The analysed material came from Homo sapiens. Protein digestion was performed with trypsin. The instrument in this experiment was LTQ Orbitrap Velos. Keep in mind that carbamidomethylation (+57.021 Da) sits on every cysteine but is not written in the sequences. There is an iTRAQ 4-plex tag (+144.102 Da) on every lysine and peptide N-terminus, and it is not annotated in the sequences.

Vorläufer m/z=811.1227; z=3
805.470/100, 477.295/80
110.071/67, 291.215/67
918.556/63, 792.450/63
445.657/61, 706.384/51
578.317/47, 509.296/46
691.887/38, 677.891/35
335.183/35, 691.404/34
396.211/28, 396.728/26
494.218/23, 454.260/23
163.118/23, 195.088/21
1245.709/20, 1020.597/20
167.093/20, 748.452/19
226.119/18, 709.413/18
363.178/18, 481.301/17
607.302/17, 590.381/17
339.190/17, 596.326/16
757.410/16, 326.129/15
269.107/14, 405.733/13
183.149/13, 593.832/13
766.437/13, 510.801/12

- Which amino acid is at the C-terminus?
  That is lysine (K).

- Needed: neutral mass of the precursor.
  Taking the proton mass 1.00728 off the m/z and then multiplying by 3 gives 2430.346 Da.

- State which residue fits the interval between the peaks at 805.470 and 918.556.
  The match is leucine or isoleucine (L/I): gap 113.086, residue mass 113.084.

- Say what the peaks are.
  y1 +K at 291.215, y2 +W at 477.295, y3 +I at 590.381, y5 +GT at 748.452, y6 +G at 805.470, y7 +I at 918.556, y9(2+) +HM at 593.832, y12(2+) +PAG at 706.384, b2 +GH at 339.190, b3 +G at 396.211, b4 +L at 509.296, b5 +S at 596.326, b6 +I at 709.413, b7(2+) +T at 405.733, b8(2+) +P at 454.260, b9 +L at 1020.597, b9(2+) at 510.801, b12 +PAG at 1245.709, b13(2+) +H at 691.887, b14(2+) +M at 757.410, b5-H2O at 578.317, b7-H2O at 792.450, b7-H2O(2+) at 396.728, a4 at 481.301, internal HG-CO at 167.093, internal HG at 195.088, internal PAG at 226.119, internal HM at 269.107, internal GHM at 326.129, internal PAGH at 363.178, internal PAGHM at 494.218, internal PAGHMI at 607.302, immonium H at 110.071

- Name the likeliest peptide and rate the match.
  {"GHGLSITPLPAGHMIGGTIWK": "confident, 99%"}